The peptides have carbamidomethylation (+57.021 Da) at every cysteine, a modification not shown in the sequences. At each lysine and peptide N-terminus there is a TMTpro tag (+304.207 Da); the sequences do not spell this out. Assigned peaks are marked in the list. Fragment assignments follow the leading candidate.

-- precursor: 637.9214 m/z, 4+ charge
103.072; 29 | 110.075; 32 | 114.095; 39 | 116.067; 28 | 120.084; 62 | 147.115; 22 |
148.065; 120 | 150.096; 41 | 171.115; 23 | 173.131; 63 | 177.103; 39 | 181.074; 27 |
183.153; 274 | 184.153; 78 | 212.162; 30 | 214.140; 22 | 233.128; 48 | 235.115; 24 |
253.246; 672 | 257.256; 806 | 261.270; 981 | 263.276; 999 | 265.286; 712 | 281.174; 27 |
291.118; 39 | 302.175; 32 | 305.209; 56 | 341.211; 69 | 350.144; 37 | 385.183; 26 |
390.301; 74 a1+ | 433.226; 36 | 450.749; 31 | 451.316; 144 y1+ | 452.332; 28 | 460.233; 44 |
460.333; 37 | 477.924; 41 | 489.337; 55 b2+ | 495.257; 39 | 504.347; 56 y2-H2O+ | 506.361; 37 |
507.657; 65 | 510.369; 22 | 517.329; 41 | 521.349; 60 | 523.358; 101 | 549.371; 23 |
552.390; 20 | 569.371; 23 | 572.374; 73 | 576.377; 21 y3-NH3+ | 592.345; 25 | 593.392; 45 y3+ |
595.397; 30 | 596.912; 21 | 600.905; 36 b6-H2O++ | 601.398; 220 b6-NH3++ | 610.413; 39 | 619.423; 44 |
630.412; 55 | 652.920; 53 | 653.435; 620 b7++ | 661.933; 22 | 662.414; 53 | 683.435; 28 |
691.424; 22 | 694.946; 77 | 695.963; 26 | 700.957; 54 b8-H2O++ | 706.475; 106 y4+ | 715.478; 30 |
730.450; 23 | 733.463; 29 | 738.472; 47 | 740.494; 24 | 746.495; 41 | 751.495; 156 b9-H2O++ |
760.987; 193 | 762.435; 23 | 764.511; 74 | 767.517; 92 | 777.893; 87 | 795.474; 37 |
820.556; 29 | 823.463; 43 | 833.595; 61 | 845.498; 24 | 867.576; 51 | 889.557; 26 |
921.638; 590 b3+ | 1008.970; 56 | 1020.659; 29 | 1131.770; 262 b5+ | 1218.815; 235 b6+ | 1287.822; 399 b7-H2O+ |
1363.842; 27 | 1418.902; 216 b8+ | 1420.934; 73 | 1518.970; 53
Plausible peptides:
1) LAKPLSSLTPLIIAAK, weak, 50%
2) LAKPLSSLTPLILAAK, weak, 50%
The I/L forms fit the peaks equally well.
Measured neutral mass: 2547.656 Da

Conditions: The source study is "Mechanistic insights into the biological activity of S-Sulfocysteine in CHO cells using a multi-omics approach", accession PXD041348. Sample: Cricetulus griseus. Experimental condition: run type: fraction series; strain: CHO-K1 GS; material: cells; extract: tryptic peptides, high pH reversed-phase fraction; fraction: fraction 4. Proteins were cut into peptides with trypsin. Acquisition was done on timsTOF Pro.